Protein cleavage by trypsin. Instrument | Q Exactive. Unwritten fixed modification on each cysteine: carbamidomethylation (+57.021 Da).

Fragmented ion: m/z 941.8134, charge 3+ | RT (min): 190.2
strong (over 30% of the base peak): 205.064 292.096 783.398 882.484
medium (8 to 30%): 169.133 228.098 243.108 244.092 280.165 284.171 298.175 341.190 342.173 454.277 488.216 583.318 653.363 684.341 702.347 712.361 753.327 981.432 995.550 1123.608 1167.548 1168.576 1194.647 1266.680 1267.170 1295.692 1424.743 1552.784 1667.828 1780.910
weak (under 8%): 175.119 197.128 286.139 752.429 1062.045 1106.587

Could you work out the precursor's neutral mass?
In daltons, 2822.418, from (m/z − 1.00728) × 3.

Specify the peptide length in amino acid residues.
26 residues.

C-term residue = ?
Lysine, symbol K.

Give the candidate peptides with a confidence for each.
M[+15.9949]GSPVTINQVLDQETAQLVAEELGHK
Estimated probability: 99%

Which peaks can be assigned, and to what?
  169.133 int(PV-CO)
  197.128 int(PV)
  205.064 b2
  228.098 b3-CH4SO
  243.108 int(NQ)
  244.092 int(DQ)
  280.165 int(PVT-H2O)
  284.171 y2
  292.096 b3
  298.175 int(PVT)
  341.190 y3
  454.277 y4
  488.216 b5
  583.318 y5
  653.363 int(PVTINQ)
  684.341 b7-H2O
  702.347 b7
  712.361 y6
  783.398 y7
  995.550 y9
  1106.587 y10-NH3
  1123.608 y10
  1194.647 y11
  1295.692 y12
  1424.743 y13
  1552.784 y14
  1667.828 y15
  1780.910 y16

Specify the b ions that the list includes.
b2, b3, b5 and b7.